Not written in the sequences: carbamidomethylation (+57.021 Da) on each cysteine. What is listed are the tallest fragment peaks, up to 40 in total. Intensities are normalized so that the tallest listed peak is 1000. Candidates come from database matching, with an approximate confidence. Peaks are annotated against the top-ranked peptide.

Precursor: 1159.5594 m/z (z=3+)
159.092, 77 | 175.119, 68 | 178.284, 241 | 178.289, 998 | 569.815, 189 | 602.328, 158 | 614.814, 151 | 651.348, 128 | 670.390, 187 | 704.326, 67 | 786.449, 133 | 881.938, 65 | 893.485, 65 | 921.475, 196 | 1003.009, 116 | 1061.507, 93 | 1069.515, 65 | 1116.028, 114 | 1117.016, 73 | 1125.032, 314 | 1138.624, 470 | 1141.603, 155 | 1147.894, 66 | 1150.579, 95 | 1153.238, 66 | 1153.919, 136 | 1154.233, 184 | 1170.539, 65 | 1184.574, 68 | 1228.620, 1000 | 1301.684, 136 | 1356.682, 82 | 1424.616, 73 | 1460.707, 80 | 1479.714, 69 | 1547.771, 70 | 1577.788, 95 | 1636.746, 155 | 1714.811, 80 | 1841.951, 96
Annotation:
y1 +R	175.119
y5	602.328
y7 +AI	786.449
y11	1228.620
y11++	614.814
y12 +Q	1356.682
y15 +GDW	1714.811
b13	1547.771
b15++ +NT	881.938
b19++	1125.032
b19-H2O++	1116.028
imm W	159.092
Putative IDs:
  AKLVYDQVSDWLENTGDWQPESEAIAEQVR (prob. 60%)
Measured neutral mass: 3475.656 Da

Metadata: The sample analysed here came from Escherichia coli. Recorded for this sample: fraction: peptide SEC fraction 6. The peptides come from proteins digested with trypsin. Run on Orbitrap Fusion Lumos, fragmented with HCD.